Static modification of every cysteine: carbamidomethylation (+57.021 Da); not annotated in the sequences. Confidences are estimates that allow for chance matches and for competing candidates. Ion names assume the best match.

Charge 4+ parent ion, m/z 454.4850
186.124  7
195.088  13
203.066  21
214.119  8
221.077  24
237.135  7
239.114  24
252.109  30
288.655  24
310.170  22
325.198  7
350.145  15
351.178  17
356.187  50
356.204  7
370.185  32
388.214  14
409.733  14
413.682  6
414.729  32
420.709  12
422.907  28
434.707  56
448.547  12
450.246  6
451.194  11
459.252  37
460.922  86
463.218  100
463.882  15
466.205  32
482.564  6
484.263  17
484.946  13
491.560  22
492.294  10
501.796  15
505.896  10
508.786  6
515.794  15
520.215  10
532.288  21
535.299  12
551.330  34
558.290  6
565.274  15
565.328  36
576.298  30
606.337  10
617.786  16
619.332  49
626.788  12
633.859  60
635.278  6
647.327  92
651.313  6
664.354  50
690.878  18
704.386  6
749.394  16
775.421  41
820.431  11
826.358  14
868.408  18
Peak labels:
- 221.077: y2 +SD
- 356.204: b3 +AQR
- 484.263: b5 +AG
- 647.327: b6 +Y
- 775.421: b7 +K
- 388.214: b7²⁺
- 459.252: b9²⁺ +AA
- 515.794: b10²⁺ +I
- 565.328: b11²⁺ +V
- 633.859: b12²⁺ +H
- 422.907: b12³⁺
- 690.878: b13²⁺ +N
- 460.922: b13³⁺
- 532.288: b15³⁺ +VD
- 203.066: y2-H2O
- 414.729: b8-H2O²⁺
- 450.246: b9-H2O²⁺
- 619.332: a6
- 351.178: internal VHN
- 466.205: internal HNVD
Rank 1: AQRAGYKAAIVHNVDSD
Est. probability: 0.99
PTMs: none
Precursor error: +2.1 ppm
Share of listed intensity explained: 44%
Source protein: E3 ubiquitin-protein ligase RNF13 (Rnf13, O54965)
Protein positions: 111-127
Protein's organism: Mus musculus
Observed mass: 1813.911 Da
Order not shown by the fragments: A1-R3, A4-G5, V14-D15, S16-D17

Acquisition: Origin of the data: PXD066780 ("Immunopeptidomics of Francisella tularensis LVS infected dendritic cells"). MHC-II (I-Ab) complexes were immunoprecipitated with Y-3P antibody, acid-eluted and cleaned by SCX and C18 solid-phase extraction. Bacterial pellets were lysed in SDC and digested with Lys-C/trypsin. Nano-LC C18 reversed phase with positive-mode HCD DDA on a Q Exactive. Enzyme field: none; sample not digested. Run on Q Exactive.